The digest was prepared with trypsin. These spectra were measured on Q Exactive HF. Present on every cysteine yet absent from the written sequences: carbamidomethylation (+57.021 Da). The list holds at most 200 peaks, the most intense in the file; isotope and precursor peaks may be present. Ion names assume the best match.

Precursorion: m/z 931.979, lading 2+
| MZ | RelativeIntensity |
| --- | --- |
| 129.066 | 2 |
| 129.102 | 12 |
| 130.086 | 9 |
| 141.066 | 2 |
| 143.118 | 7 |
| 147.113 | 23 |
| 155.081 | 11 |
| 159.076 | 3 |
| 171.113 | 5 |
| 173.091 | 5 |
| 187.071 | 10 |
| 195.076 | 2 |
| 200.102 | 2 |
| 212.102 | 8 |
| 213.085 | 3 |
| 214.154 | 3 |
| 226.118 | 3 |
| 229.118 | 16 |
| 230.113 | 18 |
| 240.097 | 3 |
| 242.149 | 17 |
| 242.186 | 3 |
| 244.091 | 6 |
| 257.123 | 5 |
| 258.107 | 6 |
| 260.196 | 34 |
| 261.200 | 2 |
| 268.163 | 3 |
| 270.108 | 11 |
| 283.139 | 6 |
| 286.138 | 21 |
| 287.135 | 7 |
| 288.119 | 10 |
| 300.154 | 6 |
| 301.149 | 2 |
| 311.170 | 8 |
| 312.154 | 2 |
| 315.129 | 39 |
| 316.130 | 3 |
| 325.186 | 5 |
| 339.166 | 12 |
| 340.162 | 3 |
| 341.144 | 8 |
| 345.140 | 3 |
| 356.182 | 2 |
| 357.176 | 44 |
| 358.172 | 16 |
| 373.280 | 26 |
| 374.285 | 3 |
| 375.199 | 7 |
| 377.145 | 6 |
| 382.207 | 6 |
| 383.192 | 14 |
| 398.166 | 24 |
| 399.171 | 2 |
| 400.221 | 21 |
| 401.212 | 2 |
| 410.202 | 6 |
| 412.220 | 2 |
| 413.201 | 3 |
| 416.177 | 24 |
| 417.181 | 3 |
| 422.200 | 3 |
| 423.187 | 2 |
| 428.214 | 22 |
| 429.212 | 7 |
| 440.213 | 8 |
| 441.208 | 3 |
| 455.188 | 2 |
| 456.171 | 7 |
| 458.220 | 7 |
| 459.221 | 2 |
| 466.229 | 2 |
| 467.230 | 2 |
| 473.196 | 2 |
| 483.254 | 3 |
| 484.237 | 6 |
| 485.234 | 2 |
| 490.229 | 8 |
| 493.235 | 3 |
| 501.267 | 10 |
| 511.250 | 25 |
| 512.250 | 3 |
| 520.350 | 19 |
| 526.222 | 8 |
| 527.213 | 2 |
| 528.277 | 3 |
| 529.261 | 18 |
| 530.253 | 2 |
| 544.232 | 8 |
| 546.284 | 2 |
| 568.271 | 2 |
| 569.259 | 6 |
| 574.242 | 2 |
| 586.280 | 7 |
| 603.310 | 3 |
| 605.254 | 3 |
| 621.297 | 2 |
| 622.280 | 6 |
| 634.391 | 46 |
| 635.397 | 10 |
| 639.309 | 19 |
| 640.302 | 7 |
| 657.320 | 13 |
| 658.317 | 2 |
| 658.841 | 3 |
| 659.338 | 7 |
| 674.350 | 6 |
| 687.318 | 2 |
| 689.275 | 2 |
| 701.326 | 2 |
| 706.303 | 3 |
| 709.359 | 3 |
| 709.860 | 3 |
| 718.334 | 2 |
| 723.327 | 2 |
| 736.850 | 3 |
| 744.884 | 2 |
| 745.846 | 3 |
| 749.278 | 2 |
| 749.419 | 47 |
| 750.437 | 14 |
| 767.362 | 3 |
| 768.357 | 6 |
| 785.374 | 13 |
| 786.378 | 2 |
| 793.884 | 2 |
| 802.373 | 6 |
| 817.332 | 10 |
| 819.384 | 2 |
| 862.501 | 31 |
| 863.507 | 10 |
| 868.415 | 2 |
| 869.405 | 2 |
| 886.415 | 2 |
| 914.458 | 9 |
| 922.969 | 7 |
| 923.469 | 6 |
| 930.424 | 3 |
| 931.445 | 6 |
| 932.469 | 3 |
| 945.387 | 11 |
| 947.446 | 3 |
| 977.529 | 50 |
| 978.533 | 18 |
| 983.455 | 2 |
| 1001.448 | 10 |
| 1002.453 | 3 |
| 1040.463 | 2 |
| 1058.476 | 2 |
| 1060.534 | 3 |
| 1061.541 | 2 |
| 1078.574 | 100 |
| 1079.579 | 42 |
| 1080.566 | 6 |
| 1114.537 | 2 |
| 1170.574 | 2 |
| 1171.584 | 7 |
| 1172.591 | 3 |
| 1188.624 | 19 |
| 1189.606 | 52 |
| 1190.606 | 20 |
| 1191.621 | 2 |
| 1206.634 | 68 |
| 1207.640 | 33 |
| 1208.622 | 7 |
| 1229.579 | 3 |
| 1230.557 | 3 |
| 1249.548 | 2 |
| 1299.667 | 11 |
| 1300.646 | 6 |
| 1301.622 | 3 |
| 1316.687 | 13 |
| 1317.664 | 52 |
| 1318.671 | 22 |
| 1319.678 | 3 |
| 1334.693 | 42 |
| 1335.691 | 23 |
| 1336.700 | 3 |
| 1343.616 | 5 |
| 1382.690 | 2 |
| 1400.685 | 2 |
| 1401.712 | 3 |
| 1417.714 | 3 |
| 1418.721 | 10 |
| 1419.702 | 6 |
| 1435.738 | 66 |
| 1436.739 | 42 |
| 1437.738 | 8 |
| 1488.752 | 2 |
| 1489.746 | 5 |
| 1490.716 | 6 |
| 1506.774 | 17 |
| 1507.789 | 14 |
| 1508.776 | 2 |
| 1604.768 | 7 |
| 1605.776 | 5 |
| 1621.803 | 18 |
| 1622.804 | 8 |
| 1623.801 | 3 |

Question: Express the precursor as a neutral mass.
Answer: Neutral mass: 1861.943 Da; formula: (m/z − 1.00728) × 2.

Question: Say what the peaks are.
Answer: 147.11: y1 +K | 260.20: y2 +L | 373.28: y3 +L | 520.35: y4 +F | 634.39: y5 +N | 749.42: y6 +D | 862.50: y7 +I | 977.53: y8 +D | 1078.57: y9 +T | 1206.63: y10 +Q | 1334.69: y11 +Q | 1435.74: y12 +T | 1506.77: y13 +A | 1621.80: y14 +D | 129.07: b2 +AG | 242.15: b3 +I | 357.18: b4 +D | 428.21: b5 +A | 529.26: b6 +T | 657.32: b7 +Q | 785.37: b8 +Q | 1001.45: b10 +TD | 1114.54: b11 +I | 1343.62: b13 +DN | 129.10: y1-H2O | 130.09: y1-NH3 | 242.19: y2-H2O | 1188.62: y10-H2O | 1189.61: y10-NH3 | 1316.69: y11-H2O | 1317.66: y11-NH3 | 658.84: y11-H2O²⁺ | 659.34: y11-NH3²⁺ | 1418.72: y12-NH3 | 1489.75: y13-NH3 | 744.88: y13-H2O²⁺ | 1604.77: y14-NH3 | 339.17: b4-H2O | 410.20: b5-H2O | 511.25: b6-H2O | 639.31: b7-H2O | 767.36: b8-H2O | 768.36: b8-NH3 | 868.42: b9-H2O | 869.41: b9-NH3 | 214.15: a3 | 400.22: a5 | 501.27: a6 | 922.97: p-H2O²⁺ | 143.12: int. GI-CO | 155.08: int. AT-H2O | 159.08: int. DA-CO | 171.11: int. GI | 173.09: int. AT | 187.07: int. DA | 212.10: int. TQ-H2O | 229.12: int. ID | 230.11: int. TQ | 257.12: int. QQ | 270.11: int. DAT-H2O | 283.14: int. ATQ-H2O | 286.14: int. GID | 288.12: int. DAT | 300.15: int. IDA | 301.15: int. ATQ | 340.16: int. TQQ-H2O | 345.14: int. QTD | 358.17: int. TQQ | 375.20: int. NFL | 377.15: int. DNF | 416.18: int. DATQ | 458.22: int. QTDI | 459.22: int. TQQT | 473.20: int. QQTD | 490.23: int. IDNF | 261.20: y2 iso1 | 374.29: y3 iso1 | 417.18: int. DATQ iso1 | 512.25: b6-H2O iso1 | 635.40: y5 iso1 | 786.38: b8 iso1 | 863.51: y7 iso1 | 923.47: p-H2O²⁺ iso1 | 978.53: y8 iso1 | 1002.45: b10 iso1 | 1079.58: y9 iso1 | 1190.61: y10-NH3 iso1 | 1207.64: y10 iso1 | 1318.67: y11-NH3 iso1 | 1319.68: y11-NH3 iso2 | 1335.69: y11 iso1 | 1336.70: y11 iso2 | 1436.74: y12 iso1 | 1437.74: y12 iso2 | 1507.79: y13 iso1 | 1605.78: y14-NH3 iso1 | 1622.80: y14 iso1 | 1623.80: y14 iso2

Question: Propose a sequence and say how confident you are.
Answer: AGIDATQQTDIDNFLLK (confidence 0.99)

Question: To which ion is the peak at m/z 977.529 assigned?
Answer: The ion at m/z 977.529 is y8, corresponding to the last 8 residues (DIDNFLLK), charge 1+.

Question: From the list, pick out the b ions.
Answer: b2, b3, b4, b5, b6, b7, b8, b10, b11 and b13.

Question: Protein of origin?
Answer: Enolase (A0A7M7GCS8), residues 146 to 162 (not unique: other genes encoding it, 2).